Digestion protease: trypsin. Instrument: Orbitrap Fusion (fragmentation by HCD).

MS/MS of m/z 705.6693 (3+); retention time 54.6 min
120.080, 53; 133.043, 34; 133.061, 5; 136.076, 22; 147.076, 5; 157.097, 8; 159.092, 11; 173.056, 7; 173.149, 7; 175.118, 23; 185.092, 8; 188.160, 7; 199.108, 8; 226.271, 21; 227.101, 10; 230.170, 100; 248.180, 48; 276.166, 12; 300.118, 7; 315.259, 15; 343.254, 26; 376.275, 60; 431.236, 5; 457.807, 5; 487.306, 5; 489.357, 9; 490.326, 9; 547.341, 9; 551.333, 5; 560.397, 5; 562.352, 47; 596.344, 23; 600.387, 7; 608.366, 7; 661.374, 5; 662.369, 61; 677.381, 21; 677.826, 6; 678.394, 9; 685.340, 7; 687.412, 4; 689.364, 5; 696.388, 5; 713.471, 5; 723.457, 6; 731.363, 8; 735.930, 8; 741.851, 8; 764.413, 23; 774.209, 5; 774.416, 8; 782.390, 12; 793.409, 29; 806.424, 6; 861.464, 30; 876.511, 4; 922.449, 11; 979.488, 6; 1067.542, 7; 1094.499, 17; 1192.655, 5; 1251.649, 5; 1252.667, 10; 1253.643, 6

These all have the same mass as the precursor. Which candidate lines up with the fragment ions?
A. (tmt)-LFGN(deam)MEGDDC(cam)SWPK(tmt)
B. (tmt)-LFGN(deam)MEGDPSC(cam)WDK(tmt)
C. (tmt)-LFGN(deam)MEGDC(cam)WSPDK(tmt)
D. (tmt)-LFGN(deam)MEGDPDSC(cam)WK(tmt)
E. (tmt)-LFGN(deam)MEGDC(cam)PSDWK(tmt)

Best fit: E
For the b and y ions, the match counts are 9 for A, 10 for B, 11 for C, 10 for D and 13 for E.

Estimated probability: 99%
What each peak is: 230.170 [cleaved tag] | 662.369 [b4+] | 376.275 [y1+] | 120.080 [imm F] | 562.352 [y2+] | 133.043 [imm C(cam)] | 861.464 [y5+] | 793.409 [b5+] | 343.254 [b1+] | 764.413 [y4+] | 677.381 [y3+] | 1094.499 [b8+] | 315.259 [a1+] | 922.449 [b6+] | 159.092 [imm W] | 490.326 [b2+] | 547.341 [b3+] | 185.092 [int PS] | 157.097 [int PS-CO] | 300.118 [int PSD] | 173.056 [int GN(deam)] | 431.236 [y5++]